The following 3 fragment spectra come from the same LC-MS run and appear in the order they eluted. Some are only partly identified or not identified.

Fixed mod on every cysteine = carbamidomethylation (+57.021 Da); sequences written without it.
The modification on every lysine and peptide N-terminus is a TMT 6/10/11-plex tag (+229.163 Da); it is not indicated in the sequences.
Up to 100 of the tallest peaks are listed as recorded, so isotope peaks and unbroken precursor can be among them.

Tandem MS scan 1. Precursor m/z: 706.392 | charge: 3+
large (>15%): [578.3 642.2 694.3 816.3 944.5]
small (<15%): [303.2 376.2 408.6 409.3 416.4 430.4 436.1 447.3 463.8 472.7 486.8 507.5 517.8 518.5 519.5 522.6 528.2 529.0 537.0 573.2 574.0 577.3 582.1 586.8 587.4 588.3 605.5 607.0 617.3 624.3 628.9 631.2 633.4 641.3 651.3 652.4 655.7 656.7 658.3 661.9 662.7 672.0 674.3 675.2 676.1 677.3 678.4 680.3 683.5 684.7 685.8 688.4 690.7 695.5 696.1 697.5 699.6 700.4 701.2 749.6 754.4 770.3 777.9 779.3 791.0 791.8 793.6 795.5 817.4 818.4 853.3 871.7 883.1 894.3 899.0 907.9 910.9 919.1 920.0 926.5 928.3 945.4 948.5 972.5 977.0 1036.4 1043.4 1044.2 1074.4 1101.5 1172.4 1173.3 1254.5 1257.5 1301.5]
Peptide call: QVSQAQTTVQPTTTLQR isolated at M+1
Conf.: 0.85
Chemical formula: C86[13C]4H155N26[15N]O31
Backbone bonds with an ion: 5 of 16
From protein: TATA-box binding protein associated factor 4 (Taf4, E9QAP7)
Position in protein: 484-500
Organism: Mus musculus
Order taken from the database: Q1-T7, T8-V9, P11-T14, Q16-R17
Explained peaks: b9-H2O^2 = 578.3, y7 = 816.3, y8 = 944.5, y7 isotope = 817.4, b8-H2O^2 = 528.2, y8 isotope = 945.4, b10^2 = 651.3, b7 = 972.5, y2 = 303.2, y3 = 416.4

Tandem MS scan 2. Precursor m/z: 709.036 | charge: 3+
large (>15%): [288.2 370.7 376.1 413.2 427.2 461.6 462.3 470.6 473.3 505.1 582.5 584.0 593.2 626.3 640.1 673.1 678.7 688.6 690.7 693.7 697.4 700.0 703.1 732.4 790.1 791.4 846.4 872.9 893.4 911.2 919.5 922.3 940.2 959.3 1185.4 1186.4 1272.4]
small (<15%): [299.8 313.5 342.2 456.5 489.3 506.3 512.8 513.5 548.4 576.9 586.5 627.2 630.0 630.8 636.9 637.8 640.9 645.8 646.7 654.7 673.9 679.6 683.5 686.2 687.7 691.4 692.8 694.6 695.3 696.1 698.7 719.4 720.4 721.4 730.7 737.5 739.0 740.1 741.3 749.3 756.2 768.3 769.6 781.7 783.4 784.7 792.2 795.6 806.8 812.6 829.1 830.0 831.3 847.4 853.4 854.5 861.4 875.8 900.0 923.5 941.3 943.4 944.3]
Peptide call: CVHGGLSPEINTLDDIR
Conf.: 0.99
Chemical formula: C87[13C]4H150N25[15N]O30S
Backbone bonds with an ion: 9 of 16
Order taken from the database: C1-H3, P8-E9, T12-D15, I16-R17
Explained peaks: b15^2 = 919.5, b7^2 = 470.6, y10 = 1185.4, y10^2 = 593.2, b9^2 = 584.0, b11^2 = 697.4, y2 = 288.2, p-H2O^3 = 703.1, b5^2 = 370.7, y10 isotope = 1186.4, y7 = 846.4, b7 = 940.2, b3 = 626.3, b6^2 = 427.2, y6 = 732.4, y8 = 959.3, y11 = 1272.4, b7-H2O = 922.3, b3^2 = 313.5, y7 isotope = 847.4, b6 = 853.4, y11^2 = 636.9, b7 isotope = 941.3, b5 = 740.1, b4^2 = 342.2, b3 isotope = 627.2, b7-H2O isotope = 923.5, b6 isotope = 854.5

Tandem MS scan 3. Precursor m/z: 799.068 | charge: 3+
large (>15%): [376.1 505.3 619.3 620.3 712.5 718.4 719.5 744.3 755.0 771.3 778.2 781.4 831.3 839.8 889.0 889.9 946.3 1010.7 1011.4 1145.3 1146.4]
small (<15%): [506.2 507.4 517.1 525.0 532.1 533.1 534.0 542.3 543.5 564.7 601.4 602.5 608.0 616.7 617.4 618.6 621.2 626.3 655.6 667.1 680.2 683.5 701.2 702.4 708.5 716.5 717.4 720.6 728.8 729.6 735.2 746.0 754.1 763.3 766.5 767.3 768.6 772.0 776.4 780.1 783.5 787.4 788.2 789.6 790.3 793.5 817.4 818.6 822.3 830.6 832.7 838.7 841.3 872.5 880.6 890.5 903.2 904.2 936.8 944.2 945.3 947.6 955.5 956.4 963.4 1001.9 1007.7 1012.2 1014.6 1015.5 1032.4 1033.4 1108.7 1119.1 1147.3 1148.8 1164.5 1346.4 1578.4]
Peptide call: CPTDELSLSN(+0.98)CAVVNEK
Conf.: 0.45
Explained peaks: b13^2 = 839.8, b14^2 = 889.0, y3 = 619.3, y4 = 718.4, b16^2 = 1010.7, y3 isotope = 620.3, y1 = 376.1, y4 isotope = 719.5, y2 = 505.3, b8 = 1145.3, y5 = 817.4, b6 = 945.3, b11^2 = 754.1, b12^2 = 790.3, b7 = 1032.4, y2 isotope = 506.2, b7 isotope = 1033.4

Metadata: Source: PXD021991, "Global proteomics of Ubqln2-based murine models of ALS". The study covers Homo sapiens and Mus musculus. Sample details: material: hippocampus; tmt channels: Ubqln2 knockout and wild type littermates mixed; method: TMT10-plex SPS-MS3, Orbitrap Fusion; fraction: 12. Enzyme: trypsin. Precursor fragmentation: CID. Fragment tolerance: 0.5 m/z.